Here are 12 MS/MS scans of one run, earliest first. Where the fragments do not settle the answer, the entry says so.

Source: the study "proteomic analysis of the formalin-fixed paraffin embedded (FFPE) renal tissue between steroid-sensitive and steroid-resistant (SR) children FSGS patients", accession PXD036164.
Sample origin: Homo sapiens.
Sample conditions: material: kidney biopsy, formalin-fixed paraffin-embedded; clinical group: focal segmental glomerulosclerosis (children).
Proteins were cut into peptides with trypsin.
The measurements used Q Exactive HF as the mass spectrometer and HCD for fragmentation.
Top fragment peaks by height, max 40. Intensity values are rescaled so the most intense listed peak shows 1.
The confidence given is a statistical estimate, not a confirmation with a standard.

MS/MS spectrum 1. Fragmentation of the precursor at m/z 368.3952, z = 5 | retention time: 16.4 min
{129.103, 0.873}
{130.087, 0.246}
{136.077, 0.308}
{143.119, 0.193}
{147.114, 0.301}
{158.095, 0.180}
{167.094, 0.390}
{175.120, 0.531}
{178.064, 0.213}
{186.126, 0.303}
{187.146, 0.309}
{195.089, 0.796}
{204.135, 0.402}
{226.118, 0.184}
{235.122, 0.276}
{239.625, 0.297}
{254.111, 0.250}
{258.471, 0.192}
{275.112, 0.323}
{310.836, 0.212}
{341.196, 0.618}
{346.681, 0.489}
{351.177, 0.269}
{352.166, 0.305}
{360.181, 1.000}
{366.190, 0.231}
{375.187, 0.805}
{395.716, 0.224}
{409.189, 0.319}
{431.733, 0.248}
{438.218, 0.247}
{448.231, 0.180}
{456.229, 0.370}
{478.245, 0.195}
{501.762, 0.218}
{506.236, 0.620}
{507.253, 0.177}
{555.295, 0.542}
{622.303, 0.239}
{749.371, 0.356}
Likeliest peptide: (+27.99)-DKPHVNVGTIGHVDHGK - likely, 80%
Annotation: 129.103: y1-H2O | 130.087: y1-NH3 | 147.114: y1 | 167.094: GH-CO internal | 186.126: y2-H2O | 195.089: GH internal | 204.135: y2 | 235.122: PH internal | 254.111: b2-H2O | 341.196: y3 | 346.681: y6++ | 351.177: b6-H2O++ | 352.166: HVD internal | 360.181: b6++ | 366.190: y7-H2O++ | 375.187: y7++ | 409.189: GHVD internal | 431.733: y8++ | 438.218: b8++ | 448.231: PHVN internal | 456.229: y4 | 478.245: a4 | 501.762: y10-H2O++ | 506.236: b4 | 555.295: y5 | 749.371: y7

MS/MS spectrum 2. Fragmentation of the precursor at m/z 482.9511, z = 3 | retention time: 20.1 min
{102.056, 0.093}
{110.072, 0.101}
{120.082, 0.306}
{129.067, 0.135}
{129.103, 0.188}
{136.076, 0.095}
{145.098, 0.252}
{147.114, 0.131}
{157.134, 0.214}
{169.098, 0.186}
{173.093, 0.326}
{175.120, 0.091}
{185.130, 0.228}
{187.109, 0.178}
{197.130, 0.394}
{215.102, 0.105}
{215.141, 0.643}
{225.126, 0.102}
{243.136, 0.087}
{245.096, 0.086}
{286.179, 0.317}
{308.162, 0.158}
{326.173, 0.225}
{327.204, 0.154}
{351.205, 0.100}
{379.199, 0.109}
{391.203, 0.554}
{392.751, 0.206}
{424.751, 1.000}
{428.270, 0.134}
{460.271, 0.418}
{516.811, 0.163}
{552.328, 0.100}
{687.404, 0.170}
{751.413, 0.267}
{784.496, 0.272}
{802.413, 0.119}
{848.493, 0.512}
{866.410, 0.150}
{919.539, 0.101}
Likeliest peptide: EITALAPSTM(+15.99)K(+28.03)IK - likely, 75%; alternatively EITALAP(+15.99)STMK(+28.03)IK - long shot, 5%
Annotation for the first candidate: 102.056: a1 | 129.103: y1-H2O | 147.114: y1 | 215.141: a2 | 225.126: b2-H2O | 243.136: b2 | 286.179: ITA internal | 326.173: b3-H2O | 392.751: y7-CH4SO++ | 424.751: y7++ | 428.270: y8-CH4SO++ | 460.271: y8++ | 516.811: y9++ | 552.328: y10++ | 784.496: y7-CH4SO | 848.493: y7 | 919.539: y8

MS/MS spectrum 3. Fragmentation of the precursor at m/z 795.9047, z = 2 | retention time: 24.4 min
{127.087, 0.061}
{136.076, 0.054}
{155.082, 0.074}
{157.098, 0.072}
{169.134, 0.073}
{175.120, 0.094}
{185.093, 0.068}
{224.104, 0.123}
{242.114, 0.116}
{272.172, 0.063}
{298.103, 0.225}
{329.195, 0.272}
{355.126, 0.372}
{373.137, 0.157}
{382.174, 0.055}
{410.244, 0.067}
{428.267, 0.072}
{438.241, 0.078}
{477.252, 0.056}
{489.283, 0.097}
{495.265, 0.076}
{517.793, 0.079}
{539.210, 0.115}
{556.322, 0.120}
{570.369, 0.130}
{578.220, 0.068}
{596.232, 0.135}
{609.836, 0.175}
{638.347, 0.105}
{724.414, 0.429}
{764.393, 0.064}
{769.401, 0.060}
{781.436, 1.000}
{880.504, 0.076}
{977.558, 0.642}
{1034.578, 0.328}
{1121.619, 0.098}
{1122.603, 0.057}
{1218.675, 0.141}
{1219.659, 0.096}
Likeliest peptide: (+27.99)-GETGPSGPVGPAGAVGPR - likely, 80%
Annotation: 127.087: GP-CO internal | 155.082: GP internal | 157.098: VG internal | 175.120: y1 | 185.093: PS internal | 224.104: GPS-H2O internal | 242.114: GPS internal | 272.172: y2 | 298.103: b3-H2O | 329.195: y3 | 355.126: b4-H2O | 373.137: b4 | 428.267: y4 | 489.283: y11++ | 517.793: y12++ | 539.210: b6-H2O | 556.322: y6 | 596.232: b7-H2O | 609.836: y14++ | 638.347: y15++ | 724.414: y8 | 781.436: y9 | 880.504: y10 | 977.558: y11 | 1034.578: y12 | 1121.619: y13 | 1218.675: y14

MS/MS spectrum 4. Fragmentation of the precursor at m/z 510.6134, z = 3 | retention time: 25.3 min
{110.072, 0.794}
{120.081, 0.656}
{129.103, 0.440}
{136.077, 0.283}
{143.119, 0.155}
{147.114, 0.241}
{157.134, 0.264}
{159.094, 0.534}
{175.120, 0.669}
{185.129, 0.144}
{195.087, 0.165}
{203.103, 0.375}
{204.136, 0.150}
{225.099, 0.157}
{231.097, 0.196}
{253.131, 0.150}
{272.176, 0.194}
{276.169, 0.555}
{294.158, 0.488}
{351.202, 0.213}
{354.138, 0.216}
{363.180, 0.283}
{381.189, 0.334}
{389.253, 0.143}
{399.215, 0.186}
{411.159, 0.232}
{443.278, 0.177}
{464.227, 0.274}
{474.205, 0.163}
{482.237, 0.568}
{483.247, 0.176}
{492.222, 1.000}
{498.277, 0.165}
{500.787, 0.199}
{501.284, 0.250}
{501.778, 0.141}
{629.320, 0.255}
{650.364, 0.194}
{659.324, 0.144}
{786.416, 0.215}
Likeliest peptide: no reliable match

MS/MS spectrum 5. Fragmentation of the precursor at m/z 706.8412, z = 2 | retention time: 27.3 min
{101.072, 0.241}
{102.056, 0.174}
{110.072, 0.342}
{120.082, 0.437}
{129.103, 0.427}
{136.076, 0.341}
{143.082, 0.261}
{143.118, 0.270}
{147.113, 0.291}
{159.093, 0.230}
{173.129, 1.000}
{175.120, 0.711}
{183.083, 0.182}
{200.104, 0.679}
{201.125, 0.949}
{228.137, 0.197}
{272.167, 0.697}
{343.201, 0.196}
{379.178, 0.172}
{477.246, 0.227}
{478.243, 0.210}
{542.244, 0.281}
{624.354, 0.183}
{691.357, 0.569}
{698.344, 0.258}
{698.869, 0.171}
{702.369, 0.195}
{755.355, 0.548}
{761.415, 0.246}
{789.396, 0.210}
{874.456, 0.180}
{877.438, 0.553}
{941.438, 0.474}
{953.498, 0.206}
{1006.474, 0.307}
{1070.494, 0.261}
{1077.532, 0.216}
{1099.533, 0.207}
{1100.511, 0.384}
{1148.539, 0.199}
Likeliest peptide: SLAAEWGK(+27.99)YGM(+15.99)R - very likely, 90%
Annotation: 102.056: immonium E | 136.076: immonium Y | 159.093: immonium W | 173.129: a2 | 175.120: y1 | 201.125: b2 | 272.167: b3 | 343.201: b4 | 379.178: y3 | 478.243: y4-CH4SO | 542.244: y4 | 691.357: y6-CH4SO | 698.344: y5 | 755.355: y6 | 877.438: y7-CH4SO | 941.438: y7 | 1070.494: y8

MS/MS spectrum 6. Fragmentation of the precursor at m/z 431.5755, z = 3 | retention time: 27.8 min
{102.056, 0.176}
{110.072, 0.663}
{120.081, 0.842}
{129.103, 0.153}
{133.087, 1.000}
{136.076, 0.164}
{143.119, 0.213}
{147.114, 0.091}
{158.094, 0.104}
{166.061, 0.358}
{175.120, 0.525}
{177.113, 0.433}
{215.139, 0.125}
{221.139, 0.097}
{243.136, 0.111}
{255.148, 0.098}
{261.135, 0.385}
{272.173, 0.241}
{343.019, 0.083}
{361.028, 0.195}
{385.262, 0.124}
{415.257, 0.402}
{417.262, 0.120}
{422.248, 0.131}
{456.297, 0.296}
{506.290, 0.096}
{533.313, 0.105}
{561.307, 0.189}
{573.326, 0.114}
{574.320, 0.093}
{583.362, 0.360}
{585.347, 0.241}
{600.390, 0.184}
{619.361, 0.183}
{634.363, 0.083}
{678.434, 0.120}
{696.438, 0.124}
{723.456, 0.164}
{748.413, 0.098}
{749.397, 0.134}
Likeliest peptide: K(+14.02)FAEAFEAIPR - likely, 70%; alternatively KFAE(+14.02)AFEAIPR - long shot, 20%
Annotation for the first candidate: 102.056: immonium E | 120.081: immonium F | 158.094: y1-NH3 | 175.120: y1 | 255.148: y2-NH3 | 272.173: y2 | 385.262: y3 | 456.297: y4 | 533.313: a5 | 561.307: b5 | 585.347: y5

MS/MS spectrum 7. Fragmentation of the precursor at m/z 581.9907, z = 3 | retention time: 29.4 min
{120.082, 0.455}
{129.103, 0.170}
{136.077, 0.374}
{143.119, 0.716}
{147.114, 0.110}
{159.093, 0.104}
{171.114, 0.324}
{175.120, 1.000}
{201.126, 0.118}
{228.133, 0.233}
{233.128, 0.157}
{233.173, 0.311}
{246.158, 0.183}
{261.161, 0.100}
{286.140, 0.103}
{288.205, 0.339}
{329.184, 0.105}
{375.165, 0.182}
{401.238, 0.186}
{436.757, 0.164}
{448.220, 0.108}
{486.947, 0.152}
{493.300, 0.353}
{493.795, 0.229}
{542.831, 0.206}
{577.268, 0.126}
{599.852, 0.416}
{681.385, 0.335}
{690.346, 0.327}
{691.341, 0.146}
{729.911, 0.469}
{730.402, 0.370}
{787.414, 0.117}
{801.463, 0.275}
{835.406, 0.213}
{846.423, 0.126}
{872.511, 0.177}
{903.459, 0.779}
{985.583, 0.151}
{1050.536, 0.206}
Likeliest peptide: GLDPYNVLAPK(+28.03)GASGTR - likely, 80%
Annotation: 136.077: immonium Y | 143.119: a2 | 171.114: b2 | 175.120: y1 | 286.140: b3 | 401.238: y8++ | 436.757: y9++ | 486.947: y14+++ | 493.300: y10++ | 542.831: y11++ | 599.852: y12++ | 681.385: y13++ | 729.911: y14++ | 801.463: y8 | 985.583: y10

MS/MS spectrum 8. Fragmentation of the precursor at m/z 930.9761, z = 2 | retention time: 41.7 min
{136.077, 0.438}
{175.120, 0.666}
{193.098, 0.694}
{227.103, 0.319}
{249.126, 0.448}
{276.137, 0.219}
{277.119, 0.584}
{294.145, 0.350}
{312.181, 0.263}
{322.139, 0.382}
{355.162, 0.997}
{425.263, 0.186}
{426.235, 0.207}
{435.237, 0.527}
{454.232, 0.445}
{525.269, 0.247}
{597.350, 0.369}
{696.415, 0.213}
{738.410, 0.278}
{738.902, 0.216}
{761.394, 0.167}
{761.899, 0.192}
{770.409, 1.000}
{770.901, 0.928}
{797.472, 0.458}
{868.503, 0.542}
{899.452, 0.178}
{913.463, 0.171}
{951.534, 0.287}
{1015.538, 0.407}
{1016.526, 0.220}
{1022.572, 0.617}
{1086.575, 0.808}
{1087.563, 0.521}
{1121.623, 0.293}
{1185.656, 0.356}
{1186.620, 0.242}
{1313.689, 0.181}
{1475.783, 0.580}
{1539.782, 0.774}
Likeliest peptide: (+57.02)-YTPEQVAM(+15.99)ATVTALHR - likely, 70%
Annotation: 136.077: immonium Y | 175.120: y1 | 193.098: a1 | 227.103: PE internal | 294.145: a2 | 312.181: y2 | 322.139: b2 | 355.162: PEQ internal | 425.263: y3 | 426.235: y8-NH3++ | 454.232: PEQV internal | 525.269: PEQVA internal | 597.350: y5 | 696.415: y6 | 761.394: y14-H2O++ | 761.899: y14-NH3++ | 770.409: y14++ | 797.472: y7 | 868.503: y8 | 951.534: y9-CH4SO | 1015.538: y9 | 1022.572: y10-CH4SO | 1086.575: y10 | 1185.656: y11 | 1313.689: y12 | 1539.782: y14

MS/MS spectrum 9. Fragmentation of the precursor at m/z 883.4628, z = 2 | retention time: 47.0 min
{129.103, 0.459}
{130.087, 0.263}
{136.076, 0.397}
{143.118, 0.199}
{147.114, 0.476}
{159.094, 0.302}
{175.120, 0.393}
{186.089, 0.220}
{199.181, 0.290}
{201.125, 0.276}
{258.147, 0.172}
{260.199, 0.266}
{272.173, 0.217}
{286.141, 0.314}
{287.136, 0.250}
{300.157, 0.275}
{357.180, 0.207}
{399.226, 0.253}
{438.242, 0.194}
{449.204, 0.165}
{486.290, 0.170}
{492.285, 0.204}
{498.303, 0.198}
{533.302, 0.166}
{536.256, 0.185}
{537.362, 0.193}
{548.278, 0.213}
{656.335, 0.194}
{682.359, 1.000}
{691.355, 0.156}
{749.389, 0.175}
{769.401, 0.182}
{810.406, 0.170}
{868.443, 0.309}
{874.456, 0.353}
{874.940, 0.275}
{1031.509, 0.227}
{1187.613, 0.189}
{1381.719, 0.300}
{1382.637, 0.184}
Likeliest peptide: unidentified

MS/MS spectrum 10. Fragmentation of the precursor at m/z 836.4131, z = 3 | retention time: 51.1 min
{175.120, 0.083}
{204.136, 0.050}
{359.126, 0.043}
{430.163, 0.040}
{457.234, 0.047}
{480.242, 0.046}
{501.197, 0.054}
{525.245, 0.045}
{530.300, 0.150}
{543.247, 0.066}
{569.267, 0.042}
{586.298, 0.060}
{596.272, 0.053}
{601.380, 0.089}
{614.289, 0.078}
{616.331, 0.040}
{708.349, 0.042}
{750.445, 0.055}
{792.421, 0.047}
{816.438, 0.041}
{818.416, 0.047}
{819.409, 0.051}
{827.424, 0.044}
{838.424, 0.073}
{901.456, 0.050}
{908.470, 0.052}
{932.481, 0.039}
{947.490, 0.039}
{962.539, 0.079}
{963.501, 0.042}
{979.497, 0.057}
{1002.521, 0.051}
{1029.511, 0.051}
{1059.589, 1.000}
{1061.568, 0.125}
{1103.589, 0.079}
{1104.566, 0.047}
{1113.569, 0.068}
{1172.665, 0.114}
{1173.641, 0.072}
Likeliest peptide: no peptide assigned

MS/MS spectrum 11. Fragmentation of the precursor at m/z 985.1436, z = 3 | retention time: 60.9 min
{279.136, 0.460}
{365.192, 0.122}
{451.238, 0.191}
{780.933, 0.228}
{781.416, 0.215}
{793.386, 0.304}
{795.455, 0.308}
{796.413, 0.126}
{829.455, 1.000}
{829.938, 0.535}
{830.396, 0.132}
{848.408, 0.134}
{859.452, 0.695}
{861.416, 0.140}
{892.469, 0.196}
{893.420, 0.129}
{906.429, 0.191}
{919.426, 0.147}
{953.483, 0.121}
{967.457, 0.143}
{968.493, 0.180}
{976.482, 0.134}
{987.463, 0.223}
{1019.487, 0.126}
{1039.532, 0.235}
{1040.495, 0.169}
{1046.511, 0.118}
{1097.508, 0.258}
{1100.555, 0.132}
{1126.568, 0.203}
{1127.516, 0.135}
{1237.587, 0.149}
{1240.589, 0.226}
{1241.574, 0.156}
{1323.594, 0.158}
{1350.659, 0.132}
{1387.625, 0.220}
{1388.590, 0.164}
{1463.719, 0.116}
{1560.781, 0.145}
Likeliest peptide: VHPDTGIWC(+57.02)KAMGIMN(+0.98)SFLNDIFER as its M+1 isotope - long shot, 35%; alternatively VHPDTGIWC(+57.02)KAMGIMNSFLNDIFER as its M+2 isotope - long shot, 10%; alternatively VHPDTGIWC(+57.02)KAMGIMNSFLN(+0.98)DIFER as its M+1 isotope - long shot, 5%
Annotation for the first candidate: 451.238: y3 | 793.386: y6 | 906.429: b8 | 1237.587: y10-H2O

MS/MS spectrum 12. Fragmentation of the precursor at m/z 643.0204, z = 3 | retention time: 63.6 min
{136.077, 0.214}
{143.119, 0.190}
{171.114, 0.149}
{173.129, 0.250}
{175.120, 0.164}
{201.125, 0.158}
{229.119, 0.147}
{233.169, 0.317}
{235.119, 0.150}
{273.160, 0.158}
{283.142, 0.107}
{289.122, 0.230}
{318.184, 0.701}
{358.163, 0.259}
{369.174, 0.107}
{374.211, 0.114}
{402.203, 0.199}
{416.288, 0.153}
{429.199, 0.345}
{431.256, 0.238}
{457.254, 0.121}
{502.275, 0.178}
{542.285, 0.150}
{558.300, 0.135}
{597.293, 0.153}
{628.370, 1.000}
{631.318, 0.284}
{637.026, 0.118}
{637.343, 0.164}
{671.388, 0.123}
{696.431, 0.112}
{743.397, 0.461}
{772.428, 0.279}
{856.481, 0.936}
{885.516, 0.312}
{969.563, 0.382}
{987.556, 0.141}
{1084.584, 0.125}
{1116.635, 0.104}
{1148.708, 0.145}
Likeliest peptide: no confident match